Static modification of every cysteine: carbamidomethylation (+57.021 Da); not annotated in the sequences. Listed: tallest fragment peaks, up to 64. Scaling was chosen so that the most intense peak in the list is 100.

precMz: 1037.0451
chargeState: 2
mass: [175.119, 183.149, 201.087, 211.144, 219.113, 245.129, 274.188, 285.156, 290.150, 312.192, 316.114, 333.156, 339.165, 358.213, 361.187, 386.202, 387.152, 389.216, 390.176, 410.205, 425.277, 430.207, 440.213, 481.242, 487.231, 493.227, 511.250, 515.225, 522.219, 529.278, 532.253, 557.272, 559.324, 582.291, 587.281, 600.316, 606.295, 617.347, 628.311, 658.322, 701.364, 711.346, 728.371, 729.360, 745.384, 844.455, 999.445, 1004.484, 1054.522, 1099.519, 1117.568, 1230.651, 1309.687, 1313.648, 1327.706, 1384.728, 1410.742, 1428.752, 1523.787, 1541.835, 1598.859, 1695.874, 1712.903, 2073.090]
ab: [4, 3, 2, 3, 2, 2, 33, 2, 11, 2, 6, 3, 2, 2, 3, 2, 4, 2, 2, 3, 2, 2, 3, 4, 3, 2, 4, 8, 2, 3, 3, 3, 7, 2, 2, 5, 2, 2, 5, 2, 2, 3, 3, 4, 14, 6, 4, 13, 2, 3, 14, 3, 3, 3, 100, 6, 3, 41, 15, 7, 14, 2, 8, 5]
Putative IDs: {"AAFANGLTPILCVGEGLDVR": "99%"}
Mods: only the fixed ones
Chemical formula: C91H149N25O28S
Calculated mass: 2072.0725 Da
Mass error: +1.5 ppm
Bond coverage: 15 of 19
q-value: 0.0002
From protein: Triosephosphate isomerase (tpiA2, A0ABY3ZA78)
Precursor neutral mass: 2072.076 Da
Explained peaks: y1 = 175.119, PI-CO internal = 183.149, PI internal = 211.144, AF internal = 219.113, y2 = 274.188, NGL internal = 285.156, b3 = 290.150, LTP internal = 312.192, FAN internal = 333.156, b4 = 361.187, NGLT internal = 386.202, y3 = 389.216, FANG internal = 390.176, LTPI internal = 425.277, b6-NH3 = 515.225, b6 = 532.253, y5 = 559.324, b7-NH3 = 628.311, b8-H2O = 728.371, b8-NH3 = 729.360, y7 = 745.384, y8 = 844.455, y9 = 1004.484, y10 = 1117.568, y11 = 1230.651, y12-H2O = 1309.687, y12 = 1327.706, y13-H2O = 1410.742, y13 = 1428.752, y14 = 1541.835, y15 = 1598.859, y16-NH3 = 1695.874, y16 = 1712.903, parent = 2073.090

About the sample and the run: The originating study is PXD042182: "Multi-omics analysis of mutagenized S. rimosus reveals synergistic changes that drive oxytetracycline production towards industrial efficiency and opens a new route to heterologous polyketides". Organism(s): Streptomyces rimosus subsp. rimosus. Experimental condition: material: cells. Proteolytic enzyme: trypsin. The instrument in this experiment was Q Exactive HF. Charge deconvolution was applied to those fragments whose charge was readable.